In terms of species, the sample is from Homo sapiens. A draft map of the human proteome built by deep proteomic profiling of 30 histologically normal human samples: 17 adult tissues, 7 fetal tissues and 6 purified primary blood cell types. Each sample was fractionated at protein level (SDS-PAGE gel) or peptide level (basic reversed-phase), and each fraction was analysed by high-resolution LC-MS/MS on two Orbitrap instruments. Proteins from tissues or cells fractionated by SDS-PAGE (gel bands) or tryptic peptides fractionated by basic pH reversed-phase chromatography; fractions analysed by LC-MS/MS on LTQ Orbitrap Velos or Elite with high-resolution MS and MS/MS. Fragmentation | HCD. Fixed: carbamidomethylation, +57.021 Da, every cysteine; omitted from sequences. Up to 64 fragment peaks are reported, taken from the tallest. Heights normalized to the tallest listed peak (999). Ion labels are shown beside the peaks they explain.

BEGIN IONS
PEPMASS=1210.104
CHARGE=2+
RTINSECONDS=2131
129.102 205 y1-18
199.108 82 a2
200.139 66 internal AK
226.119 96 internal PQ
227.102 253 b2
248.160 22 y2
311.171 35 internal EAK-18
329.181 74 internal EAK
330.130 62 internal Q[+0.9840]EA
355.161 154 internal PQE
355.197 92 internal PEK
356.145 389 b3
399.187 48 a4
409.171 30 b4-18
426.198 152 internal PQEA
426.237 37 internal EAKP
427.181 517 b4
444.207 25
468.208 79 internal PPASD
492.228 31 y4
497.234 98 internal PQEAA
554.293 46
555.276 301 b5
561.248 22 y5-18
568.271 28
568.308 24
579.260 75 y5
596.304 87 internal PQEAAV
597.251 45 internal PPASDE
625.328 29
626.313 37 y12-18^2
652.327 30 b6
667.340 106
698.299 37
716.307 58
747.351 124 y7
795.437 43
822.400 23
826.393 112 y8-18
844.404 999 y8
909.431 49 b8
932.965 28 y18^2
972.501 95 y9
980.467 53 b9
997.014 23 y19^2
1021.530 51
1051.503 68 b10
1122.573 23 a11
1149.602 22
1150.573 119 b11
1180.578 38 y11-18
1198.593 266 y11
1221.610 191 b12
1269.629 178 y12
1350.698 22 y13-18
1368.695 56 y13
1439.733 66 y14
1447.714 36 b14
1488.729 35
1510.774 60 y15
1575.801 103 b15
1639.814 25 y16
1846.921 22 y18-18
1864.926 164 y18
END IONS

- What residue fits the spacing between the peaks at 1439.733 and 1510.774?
  Measured gap 71.041 versus residue mass 71.037: a match to alanine (A).

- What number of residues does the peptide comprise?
  Residues: 23.

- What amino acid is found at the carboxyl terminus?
  Lysine (K).

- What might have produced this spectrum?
  1) PQ[+0.9840]EAKPQEAAVAPEKPPASDETK - 0.99

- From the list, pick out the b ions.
  b2, b3, b4, b5, b6, b8, b9, b10, b11, b12, b14 and b15.

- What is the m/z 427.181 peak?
  That peak, m/z 427.181, is b4: the first 4 residues (PQEA), charge 1+.

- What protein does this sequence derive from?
  Myristoylated alanine-rich C-kinase substrate (MARCKS, P29966), residues 234 to 256.